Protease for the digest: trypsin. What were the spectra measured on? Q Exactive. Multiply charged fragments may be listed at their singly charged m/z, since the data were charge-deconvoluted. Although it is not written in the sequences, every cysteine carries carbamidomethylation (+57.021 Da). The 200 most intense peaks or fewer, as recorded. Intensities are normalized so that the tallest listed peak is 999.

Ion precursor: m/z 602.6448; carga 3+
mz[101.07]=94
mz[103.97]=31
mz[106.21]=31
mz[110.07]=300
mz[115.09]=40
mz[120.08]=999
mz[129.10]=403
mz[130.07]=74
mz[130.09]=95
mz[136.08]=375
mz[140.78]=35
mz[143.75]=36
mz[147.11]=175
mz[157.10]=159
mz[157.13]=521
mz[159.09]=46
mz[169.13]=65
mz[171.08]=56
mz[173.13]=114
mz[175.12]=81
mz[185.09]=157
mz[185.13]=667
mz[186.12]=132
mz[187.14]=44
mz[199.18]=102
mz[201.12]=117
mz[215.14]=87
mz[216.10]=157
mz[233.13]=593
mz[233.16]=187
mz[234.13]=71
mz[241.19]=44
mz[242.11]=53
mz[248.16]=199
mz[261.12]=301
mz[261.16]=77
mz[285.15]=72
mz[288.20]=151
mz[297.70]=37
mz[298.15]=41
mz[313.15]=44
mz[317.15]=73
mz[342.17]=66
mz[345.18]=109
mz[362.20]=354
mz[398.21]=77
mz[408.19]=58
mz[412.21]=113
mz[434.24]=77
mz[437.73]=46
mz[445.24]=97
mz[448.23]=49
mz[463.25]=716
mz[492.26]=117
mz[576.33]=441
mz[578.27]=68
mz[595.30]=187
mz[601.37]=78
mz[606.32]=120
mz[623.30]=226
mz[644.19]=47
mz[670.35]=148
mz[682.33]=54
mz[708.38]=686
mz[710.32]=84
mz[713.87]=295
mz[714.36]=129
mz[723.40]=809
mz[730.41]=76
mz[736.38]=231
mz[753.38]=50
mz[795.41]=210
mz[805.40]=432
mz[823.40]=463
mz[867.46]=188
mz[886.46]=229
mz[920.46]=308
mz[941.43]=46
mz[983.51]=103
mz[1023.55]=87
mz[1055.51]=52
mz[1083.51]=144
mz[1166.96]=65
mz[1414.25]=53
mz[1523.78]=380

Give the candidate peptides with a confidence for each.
{"FDRGFISPYFITNTK": "99%"}

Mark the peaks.
147.11 [y1+ +K], 248.16 [y2+ +T], 362.20 [y3+ +N], 463.25 [y4+ +T], 576.33 [y5+ +I], 723.40 [y6+ +F], 886.46 [y7+ +Y], 983.51 [y8+ +P], 492.26 [y8++], 623.30 [b5+], 736.38 [b6+ +I], 823.40 [b7+ +S], 412.21 [b7++], 920.46 [b8+ +P], 1083.51 [b9+ +Y], 129.10 [y1-H2O+], 130.09 [y1-NH3+], 345.18 [y3-NH3+], 445.24 [y4-H2O+], 805.40 [b7-H2O+], 713.87 [b12-H2O++], 595.30 [a5+], 708.38 [a6+], 795.41 [a7+], 157.10 [int. SP-CO], 173.13 [int. IS-CO], 185.09 [int. SP], 187.14 [int. IT-CO], 201.12 [int. IS], 215.14 [int. IT], 216.10 [int. TN], 233.13 [int. PY-CO], 233.16 [int. FI-CO], 261.12 [int. PY], 261.16 [int. FI], 317.15 [int. TNT], 408.19 [int. PYF], 120.08 [immonium F], 136.08 [immonium Y], 234.13 [int. PY-CO M+1]

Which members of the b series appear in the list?
b5, b6, b7, b8 and b9.

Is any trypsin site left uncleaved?
Missed after R3; count 1.

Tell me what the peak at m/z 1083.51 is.
The ion b9+ gives the peak at m/z 1083.51; it corresponds to the first 9 residues (FDRGFISPY), charge 1+.

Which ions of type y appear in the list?
y1, y2, y3, y4, y5, y6, y7 and y8.